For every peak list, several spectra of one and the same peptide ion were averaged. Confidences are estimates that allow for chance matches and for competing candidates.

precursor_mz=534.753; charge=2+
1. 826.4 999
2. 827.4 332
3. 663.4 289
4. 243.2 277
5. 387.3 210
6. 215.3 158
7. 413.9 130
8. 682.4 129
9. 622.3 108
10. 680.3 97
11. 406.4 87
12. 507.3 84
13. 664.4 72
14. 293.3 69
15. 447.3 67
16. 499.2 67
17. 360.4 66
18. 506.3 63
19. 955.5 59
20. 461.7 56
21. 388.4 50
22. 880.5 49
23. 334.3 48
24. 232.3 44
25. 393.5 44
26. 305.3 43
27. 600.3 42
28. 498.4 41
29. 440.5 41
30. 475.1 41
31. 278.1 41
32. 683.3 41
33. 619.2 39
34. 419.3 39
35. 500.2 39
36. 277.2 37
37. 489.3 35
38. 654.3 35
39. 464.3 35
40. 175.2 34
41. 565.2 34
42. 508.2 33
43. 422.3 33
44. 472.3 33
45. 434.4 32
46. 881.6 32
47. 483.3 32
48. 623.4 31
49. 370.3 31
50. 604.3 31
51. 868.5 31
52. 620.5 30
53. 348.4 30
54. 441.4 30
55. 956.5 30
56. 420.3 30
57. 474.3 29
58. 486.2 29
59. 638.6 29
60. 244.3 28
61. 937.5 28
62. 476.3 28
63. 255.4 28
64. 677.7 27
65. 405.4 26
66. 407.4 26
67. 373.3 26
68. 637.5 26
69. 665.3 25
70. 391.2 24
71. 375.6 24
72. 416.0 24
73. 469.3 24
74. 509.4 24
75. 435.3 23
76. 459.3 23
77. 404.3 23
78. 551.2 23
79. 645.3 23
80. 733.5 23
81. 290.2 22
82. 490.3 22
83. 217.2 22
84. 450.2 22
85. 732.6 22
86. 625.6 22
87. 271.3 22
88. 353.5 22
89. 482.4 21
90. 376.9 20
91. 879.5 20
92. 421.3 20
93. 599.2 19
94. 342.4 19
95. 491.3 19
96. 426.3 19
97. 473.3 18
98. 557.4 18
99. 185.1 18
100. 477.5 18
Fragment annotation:
y6	826.4
y6 iso1	827.4
y5	663.4
b2	243.2
y3	387.3
a2	215.3
y6^2+	413.9
b5	682.4
b3	406.4
a4	507.3
y7	955.5
b5 iso1	683.3
y1	175.2
y3-NH3	370.3
y7 iso1	956.5
y7-H2O	937.5
b3 iso1	407.4
y2	290.2
Likeliest peptide: LEYEFPDR
How sure: firm
Alternative assignments: none found
Chemical formula: C49H69N11O16; Backbone bonds with an ion: 6 of 7; Order not shown by the fragments: E4-F5

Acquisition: Sampled organism(s): Escherichia coli. Ions fragmented via CID. Fragments were measured at unit resolution, so match them within 0.5 m/z.